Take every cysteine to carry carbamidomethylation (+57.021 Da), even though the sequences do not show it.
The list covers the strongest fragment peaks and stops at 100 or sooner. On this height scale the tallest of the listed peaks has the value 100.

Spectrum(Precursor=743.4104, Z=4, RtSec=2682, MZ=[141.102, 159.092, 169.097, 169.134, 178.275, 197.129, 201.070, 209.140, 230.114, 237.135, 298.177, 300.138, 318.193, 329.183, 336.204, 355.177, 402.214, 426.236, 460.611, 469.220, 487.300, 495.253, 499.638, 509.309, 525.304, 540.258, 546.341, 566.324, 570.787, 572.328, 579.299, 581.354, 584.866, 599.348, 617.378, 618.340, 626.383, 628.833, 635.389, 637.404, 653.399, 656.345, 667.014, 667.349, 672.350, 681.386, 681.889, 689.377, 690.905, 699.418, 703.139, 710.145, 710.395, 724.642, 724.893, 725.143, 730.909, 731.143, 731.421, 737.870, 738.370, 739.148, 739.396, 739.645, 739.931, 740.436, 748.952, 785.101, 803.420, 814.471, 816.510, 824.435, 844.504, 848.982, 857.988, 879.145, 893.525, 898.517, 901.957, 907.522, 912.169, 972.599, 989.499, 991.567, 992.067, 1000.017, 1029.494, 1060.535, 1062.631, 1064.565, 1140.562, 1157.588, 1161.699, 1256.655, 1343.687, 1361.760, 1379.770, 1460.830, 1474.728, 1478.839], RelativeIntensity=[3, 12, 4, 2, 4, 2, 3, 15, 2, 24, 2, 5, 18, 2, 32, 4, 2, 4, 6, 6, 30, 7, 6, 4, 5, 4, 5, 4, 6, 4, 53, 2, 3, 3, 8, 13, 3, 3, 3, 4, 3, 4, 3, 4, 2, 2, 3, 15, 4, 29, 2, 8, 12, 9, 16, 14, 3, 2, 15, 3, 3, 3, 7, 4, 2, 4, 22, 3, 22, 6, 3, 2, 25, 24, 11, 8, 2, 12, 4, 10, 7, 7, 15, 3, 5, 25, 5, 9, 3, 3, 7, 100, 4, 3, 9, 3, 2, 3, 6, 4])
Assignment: HVVPLANLKPVTQVMSVPAWNAMPSRK 0.99
Calculated mass: 2969.6096 Da; Precursor error: +1.0 ppm; Explained intensity: 85%; Bond coverage: 20 of 26; Taxon: Homo sapiens
Explained peaks:
y10: 1157.588
y10++: 579.299
b3: 336.204
y4: 487.300
b13++: 699.418
b8: 844.504
y18++: 1000.017
b2: 237.135
b16-H2O++: 848.982
b14++: 748.952
y7: 803.420
b3-H2O: 318.193
a2: 209.140
y6: 689.377
b7: 731.421
y8: 989.499
y5: 618.340
Imm-W: 159.092
b17-H2O++: 898.517
b16++: 857.988
b17++: 907.522
y9: 1060.535
y12: 1343.687
y24+++: 879.145
b6: 617.378
y10-NH3: 1140.562
prec-NH3++++ M+1: 739.396
y25+++: 912.169
b9: 972.599
y8++: 495.253
internal PAWN: 469.220
y13: 1474.728
b15++: 814.471
y10-NH3++: 570.787
b14+++: 499.638
internal PVTQV: 525.304
b5: 546.341
internal AMP: 300.138
b19++ M+1: 992.067
internal PAW: 355.177
internal PA: 169.097
prec-NH3++++ M+2: 739.645
y16++: 901.957
b13-NH3++: 690.905
internal PVTQ: 426.236
internal PAWNA: 540.258
internal PVTQVM: 656.345
b14-NH3++: 740.436
b16+++: 572.328
internal PLANL: 509.309
y18+++ M+1: 667.349
internal PLANLK: 637.404
b12++: 635.389
b19++: 991.567
b12-H2O++: 626.383
y11: 1256.655
b22+++: 785.101
prec-NH3++++: 739.148
b11++: 584.866
y13++ M+1: 738.370
a8: 816.510
y18+++: 667.014
y13++: 737.870
internal PA-CO: 141.102
y11++: 628.833
internal PVT: 298.177
internal VP: 197.129
y7++: 402.214
internal TQ: 230.114
internal VTQ: 329.183
internal VP-CO: 169.134
y12++: 672.350

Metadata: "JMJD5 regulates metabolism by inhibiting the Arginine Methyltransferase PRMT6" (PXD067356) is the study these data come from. Organisms in this study: Homo sapiens and Mus musculus. The sample: genotype: JMJD5 wild type. enzyme=trypsin. Tandem mass spectra were obtained on Orbitrap Fusion Lumos by means of HCD fragmentation.